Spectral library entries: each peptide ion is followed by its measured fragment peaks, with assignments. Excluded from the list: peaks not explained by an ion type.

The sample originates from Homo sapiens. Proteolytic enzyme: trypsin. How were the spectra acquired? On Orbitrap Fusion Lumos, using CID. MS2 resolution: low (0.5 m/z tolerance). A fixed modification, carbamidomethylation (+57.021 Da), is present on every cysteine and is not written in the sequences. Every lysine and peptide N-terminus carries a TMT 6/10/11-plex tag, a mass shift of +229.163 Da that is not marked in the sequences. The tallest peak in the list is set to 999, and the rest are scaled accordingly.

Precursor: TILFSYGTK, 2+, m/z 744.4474
303.24 / 75 (a1)
331.22 / 295 (b1)
376.24 / 238 (y1)
416.24 / 109 (a2)
444.22 / 480 (b2)
477.20 / 128 (y2)
529.41 / 86 (a3)
534.24 / 365 (y3)
535.11 / 92 (y3 isotope)
557.34 / 663 (b3)
558.27 / 99 (b3 isotope)
697.37 / 307 (y4)
704.37 / 539 (b4)
705.47 / 80 (b4 isotope)
735.54 / 999 (p-H2O++)
784.41 / 680 (y5)
785.42 / 117 (y5 isotope)
791.49 / 271 (b5)
931.50 / 754 (y6)
932.54 / 122 (y6 isotope)
936.56 / 118 (b6-H2O)
1112.69 / 201 (b8)
1157.66 / 244 (y8)
Posterior probability: 0.99